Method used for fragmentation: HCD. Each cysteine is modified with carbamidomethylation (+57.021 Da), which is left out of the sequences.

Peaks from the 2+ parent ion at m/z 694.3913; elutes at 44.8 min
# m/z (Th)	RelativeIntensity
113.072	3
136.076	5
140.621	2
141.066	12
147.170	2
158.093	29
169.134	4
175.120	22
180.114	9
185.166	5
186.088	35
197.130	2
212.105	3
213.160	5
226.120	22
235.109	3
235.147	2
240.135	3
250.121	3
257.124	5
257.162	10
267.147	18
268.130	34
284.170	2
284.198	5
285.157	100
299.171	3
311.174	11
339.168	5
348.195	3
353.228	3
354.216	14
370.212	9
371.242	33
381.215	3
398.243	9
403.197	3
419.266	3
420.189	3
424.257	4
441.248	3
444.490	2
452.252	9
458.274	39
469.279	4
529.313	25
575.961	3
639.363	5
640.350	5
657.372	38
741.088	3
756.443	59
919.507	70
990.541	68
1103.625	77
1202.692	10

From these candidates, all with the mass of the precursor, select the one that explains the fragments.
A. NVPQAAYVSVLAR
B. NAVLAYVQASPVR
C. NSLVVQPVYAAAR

Result: B, NAVLAYVQASPVR.

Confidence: near certain
Ion assignments:
175.120,y1
371.242,y3
458.274,y4
529.313,y5
657.372,y6
756.443,y7
919.507,y8
990.541,y9
1103.625,y10
1202.692,y11
186.088,b2
285.157,b3
398.243,b4
469.279,b5
354.216,y3-NH3
441.248,y4-NH3
639.363,y6-H2O
640.350,y6-NH3
370.212,y7-NH3++
267.147,b3-H2O
268.130,b3-NH3
381.215,b4-NH3
452.252,b5-NH3
158.093,a2
257.162,a3
169.134,int. PV-CO
185.166,int. VL-CO
197.130,int. PV
213.160,int. VL
235.109,int. AY
284.198,int. AVL
299.171,int. VQA
348.195,int. LAY
136.076,immonium Y